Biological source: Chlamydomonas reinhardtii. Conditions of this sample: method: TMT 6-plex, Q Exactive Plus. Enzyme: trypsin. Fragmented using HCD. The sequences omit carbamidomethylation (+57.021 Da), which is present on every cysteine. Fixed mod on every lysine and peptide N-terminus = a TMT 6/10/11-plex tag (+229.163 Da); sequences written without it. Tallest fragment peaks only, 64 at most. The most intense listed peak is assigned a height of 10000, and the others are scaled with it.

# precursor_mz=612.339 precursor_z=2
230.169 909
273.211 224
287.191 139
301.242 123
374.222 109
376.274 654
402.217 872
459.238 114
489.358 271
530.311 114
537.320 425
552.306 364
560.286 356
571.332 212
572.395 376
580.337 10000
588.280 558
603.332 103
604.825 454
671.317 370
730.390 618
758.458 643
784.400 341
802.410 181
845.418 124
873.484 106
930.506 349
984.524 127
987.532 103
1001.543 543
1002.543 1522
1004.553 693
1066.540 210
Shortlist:
1. GDGEM[+15.9949]IK, probability 90%
Modifications: oxidation on M5
Molecular formula: C46[13C]8H92N10[15N]2O17S
From protein: Parkin-co-regulated gene product (PACRG, B1B601)
Residues: 85-91
Organism: Chlamydomonas reinhardtii
Precursor neutral mass: 1222.663 Da
Order not fixed by the main ion series: none
Ions assigned:
  230.169 tag ion
  287.191 b1
  374.222 a2
  376.274 y1
  402.217 b2
  459.238 b3
  489.358 y2
  560.286 a4
  572.395 y3-CH4SO
  580.337 precursor-CH4SO^2+
  588.280 b4
  603.332 precursor-H2O^2+
  671.317 b5-CH4SO
  758.458 y5-CH4SO
  784.400 b6-CH4SO
  873.484 y6-CH4SO